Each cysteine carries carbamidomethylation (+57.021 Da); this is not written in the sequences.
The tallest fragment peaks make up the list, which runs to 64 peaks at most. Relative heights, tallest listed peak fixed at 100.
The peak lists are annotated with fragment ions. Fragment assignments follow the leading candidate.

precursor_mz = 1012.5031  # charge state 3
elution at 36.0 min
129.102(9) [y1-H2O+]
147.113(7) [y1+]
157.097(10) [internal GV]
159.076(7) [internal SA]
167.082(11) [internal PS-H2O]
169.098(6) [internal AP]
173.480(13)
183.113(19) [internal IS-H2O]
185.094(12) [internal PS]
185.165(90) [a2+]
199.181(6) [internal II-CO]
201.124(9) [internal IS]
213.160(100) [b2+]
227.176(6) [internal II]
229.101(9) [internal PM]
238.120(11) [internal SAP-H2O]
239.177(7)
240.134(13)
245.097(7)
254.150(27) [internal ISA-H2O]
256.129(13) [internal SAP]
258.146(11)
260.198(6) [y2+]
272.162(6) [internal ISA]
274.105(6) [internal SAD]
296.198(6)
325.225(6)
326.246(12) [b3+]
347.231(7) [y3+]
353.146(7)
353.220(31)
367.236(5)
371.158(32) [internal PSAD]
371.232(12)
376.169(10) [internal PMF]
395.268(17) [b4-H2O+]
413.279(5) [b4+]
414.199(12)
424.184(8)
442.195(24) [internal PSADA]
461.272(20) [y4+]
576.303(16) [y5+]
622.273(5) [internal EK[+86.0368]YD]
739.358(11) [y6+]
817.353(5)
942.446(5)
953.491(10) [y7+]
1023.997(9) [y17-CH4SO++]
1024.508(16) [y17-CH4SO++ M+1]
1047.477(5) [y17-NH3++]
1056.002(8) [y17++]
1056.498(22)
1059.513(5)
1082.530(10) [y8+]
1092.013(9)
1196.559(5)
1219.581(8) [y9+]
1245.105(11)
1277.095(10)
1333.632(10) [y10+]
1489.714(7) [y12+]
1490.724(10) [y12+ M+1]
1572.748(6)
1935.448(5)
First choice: VIISAPSADAPMFVM[+15.9949]GVNHEK[+86.0368]YDNSLK 55%; VIISAPSADAPM[+15.9949]FVMGVNHEK[+86.0368]YDNSLK 35%
The fragments leave the site open.

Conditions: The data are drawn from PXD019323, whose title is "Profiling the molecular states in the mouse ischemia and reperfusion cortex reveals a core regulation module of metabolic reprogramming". Organism(s): Mus musculus. For digestion, trypsin was used. Instrument and fragmentation method: Q Exactive Plus, HCD.